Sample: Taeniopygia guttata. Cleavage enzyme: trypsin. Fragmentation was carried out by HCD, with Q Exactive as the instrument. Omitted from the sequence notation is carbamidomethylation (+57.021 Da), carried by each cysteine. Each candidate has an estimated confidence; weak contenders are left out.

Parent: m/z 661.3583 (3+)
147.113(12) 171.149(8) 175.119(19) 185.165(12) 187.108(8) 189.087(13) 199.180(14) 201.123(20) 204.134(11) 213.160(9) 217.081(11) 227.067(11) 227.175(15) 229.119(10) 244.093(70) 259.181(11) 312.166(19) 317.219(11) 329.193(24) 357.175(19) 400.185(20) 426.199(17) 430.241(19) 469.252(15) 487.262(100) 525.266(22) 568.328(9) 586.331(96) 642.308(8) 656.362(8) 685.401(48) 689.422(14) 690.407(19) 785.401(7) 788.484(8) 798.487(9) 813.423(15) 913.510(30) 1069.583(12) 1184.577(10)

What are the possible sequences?
DQLSVLEQGVDIVVGTPGR
ID confidence: confident, 99%

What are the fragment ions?
ion	m/z
y1	175.119
y3	329.193
y4	430.241
y5	487.262
y6	586.331
y7	685.401
y8	798.487
y9	913.510
b2	244.093
b3	357.175
b6	656.362
b7	785.401
b11	1184.577
y3-17	312.166
y5-18	469.252
y6-18	568.328
b2-17	227.067
b4-18	426.199
b5-18	525.266
internal-VL-28	185.165
internal-SV	187.108
internal-LS	201.123
internal-VL	213.160
internal-DI	229.119
internal-QGVD	400.185

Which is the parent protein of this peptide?
ATP-dependent RNA helicase (DDX1, A0A674GTH4), residues 331 to 349.

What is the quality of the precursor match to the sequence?
Compared with the calculated m/z (661.3566), the error amounts to +2.5 ppm.

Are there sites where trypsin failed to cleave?
There are none.

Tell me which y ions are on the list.
y1, y3, y4, y5, y6, y7, y8 and y9.